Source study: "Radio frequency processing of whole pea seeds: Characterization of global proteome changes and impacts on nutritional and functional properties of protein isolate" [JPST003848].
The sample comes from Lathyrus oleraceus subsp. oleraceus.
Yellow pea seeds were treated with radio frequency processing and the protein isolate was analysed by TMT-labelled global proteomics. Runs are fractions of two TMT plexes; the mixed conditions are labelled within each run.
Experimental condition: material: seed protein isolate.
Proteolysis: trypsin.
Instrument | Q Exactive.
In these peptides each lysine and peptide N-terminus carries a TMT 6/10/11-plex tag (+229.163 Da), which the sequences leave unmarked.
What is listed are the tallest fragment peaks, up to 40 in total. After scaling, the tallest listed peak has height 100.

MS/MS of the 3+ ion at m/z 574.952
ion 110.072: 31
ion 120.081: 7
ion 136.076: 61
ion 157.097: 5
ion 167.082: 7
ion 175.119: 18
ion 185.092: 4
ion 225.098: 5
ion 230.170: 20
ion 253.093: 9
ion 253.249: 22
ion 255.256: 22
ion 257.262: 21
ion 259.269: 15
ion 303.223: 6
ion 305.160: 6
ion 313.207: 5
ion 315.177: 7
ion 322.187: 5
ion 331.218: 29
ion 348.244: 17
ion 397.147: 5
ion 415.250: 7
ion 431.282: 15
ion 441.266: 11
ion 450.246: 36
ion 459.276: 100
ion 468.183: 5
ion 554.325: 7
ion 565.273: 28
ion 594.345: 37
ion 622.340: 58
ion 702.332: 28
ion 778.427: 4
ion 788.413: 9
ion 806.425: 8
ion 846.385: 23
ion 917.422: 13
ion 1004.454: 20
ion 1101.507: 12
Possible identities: {"TQYPSAGSHDQFR": 0.99}
Mods: only the fixed ones
Chemical formula: C72[13C]4H112N21[15N]O24
Monoisotopic mass: 1721.8324 Da
Measured neutral mass: 1721.834 Da
Order not shown by the fragments: G7-S8
Fragment matches:
ion 110.072: 31 imm(H)
ion 120.081: 7 imm(F)
ion 136.076: 61 imm(Y)
ion 157.097: 5 internal PS-CO
ion 167.082: 7 internal PS-H2O
ion 175.119: 18 y(1)+
ion 185.092: 4 internal PS
ion 225.098: 5 internal SH
ion 230.170: 20 cleaved tag
ion 253.093: 9 internal HD
ion 253.249: 22 unassigned
ion 255.256: 22 unassigned
ion 257.262: 21 unassigned
ion 259.269: 15 unassigned
ion 303.223: 6 a(1)+
ion 305.160: 6 y(2)-NH3+
ion 313.207: 5 unassigned
ion 315.177: 7 unassigned
ion 322.187: 5 y(2)+
ion 331.218: 29 b(1)+
ion 348.244: 17 unassigned
ion 397.147: 5 internal GSHD
ion 415.250: 7 unassigned
ion 431.282: 15 a(2)+
ion 441.266: 11 b(2)-H2O+
ion 450.246: 36 y(3)+
ion 459.276: 100 b(2)+
ion 468.183: 5 internal SHDQ
ion 554.325: 7 unassigned
ion 565.273: 28 y(4)+
ion 594.345: 37 a(3)+
ion 622.340: 58 b(3)+
ion 702.332: 28 y(5)+
ion 778.427: 4 a(5)+
ion 788.413: 9 b(5)-H2O+
ion 806.425: 8 b(5)+
ion 846.385: 23 y(7)+
ion 917.422: 13 y(8)+
ion 1004.454: 20 y(9)+
ion 1101.507: 12 y(10)+